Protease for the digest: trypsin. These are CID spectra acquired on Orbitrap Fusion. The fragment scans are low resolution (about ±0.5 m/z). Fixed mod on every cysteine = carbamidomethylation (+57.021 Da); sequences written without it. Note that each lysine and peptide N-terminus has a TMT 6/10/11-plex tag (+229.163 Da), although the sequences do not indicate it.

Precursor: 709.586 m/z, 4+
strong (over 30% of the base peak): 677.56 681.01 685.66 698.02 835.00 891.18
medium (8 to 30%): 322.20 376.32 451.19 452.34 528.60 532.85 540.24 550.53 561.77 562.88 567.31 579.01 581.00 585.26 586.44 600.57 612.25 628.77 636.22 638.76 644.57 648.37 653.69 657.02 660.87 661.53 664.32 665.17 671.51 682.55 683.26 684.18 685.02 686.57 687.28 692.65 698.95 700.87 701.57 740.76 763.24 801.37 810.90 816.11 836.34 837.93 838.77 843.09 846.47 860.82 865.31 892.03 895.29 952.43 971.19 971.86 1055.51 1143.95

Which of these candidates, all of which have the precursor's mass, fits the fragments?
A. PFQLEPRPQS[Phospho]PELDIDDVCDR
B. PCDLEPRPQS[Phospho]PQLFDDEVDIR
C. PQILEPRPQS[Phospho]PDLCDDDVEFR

C, namely PQILEPRPQS[Phospho]PDLCDDDVEFR. b and y ion matches: 4 for A, 3 for B and 15 for C.

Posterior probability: 99%
Matched peaks: b13^2 at 891.18; y3 at 451.19; y7 at 895.29; y8 at 1055.51; a3 at 540.24; b14^2 at 971.19; y2 at 322.20; b8^2 at 581.00; b18-98^2 or b17^2 at 1143.95